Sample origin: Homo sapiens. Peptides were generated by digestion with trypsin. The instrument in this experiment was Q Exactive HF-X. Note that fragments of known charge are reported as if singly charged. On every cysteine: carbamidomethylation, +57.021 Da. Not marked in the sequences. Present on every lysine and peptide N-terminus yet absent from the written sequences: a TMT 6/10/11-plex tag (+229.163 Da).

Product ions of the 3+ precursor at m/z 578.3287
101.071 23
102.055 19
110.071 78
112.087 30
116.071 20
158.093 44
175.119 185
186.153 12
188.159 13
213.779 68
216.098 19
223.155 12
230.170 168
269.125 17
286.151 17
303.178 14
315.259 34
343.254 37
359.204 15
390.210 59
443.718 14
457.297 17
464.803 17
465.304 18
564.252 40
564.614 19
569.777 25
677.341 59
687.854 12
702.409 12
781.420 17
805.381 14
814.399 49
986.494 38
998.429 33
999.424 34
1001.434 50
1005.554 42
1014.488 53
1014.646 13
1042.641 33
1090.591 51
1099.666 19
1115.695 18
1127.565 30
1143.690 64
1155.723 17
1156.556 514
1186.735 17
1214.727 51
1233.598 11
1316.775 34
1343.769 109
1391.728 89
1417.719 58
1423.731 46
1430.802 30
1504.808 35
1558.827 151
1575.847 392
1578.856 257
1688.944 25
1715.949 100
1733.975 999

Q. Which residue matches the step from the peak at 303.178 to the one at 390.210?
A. Observed 87.032, residue mass 87.032, matched to serine (S).

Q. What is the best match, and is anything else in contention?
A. INNKNTAESQR (99%)

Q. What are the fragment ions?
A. y1 175.119; y2 303.178; y3 390.210; y7 805.381; b1 343.254; b2 457.297; b4++ 464.803; b5 1042.641; b6 1143.690; b7 1214.727; b8 1343.769; b9 1430.802; y1-NH3 158.093; y2-NH3 286.151; a1 315.259; a5 1014.646; a6 1115.695; a7 1186.735; immonium Q 101.071; immonium E 102.055; immonium R-NH3 112.087; tag ion 230.170; b4++ 13C 465.304